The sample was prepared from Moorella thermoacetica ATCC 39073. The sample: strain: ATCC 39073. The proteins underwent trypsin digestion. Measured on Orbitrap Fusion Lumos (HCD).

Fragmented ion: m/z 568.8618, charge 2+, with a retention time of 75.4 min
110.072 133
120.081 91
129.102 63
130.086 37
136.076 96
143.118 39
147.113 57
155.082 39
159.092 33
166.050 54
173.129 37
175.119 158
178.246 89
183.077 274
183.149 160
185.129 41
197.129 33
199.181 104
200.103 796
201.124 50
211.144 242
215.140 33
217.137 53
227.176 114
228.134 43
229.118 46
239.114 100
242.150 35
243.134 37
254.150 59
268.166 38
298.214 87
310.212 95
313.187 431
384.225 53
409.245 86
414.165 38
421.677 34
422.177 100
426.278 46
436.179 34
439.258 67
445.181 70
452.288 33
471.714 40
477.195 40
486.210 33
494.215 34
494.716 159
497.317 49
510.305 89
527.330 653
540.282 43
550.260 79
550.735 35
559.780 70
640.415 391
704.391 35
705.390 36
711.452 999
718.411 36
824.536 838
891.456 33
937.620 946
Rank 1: AQLLALPGVVR
Certainty: very high
Formula: C52H93N15O13
Theoretical neutral mass: 1135.7077 Da
Bond coverage: 6 of 10
Precursor neutral mass: 1135.709 Da
Stretches of unproven order: A1-Q2, P7-V10
Interpreted peaks: internal-PG (155.08), y1 (175.12), b2-NH3 (183.08), internal-LP-CO (183.15), internal-LA (185.13), internal-LL-CO (199.18), b2 (200.10), internal-LP (211.14), internal-LL (227.18), internal-QL (242.15), internal-PGV (254.15), internal-LPG (268.17), internal-LLA (298.21), b3 (313.19), b4-NH3 (409.25), y5-NH3 (510.31), y5 (527.33), y6 (640.42), y7 (711.45), y8 (824.54), y9 (937.62)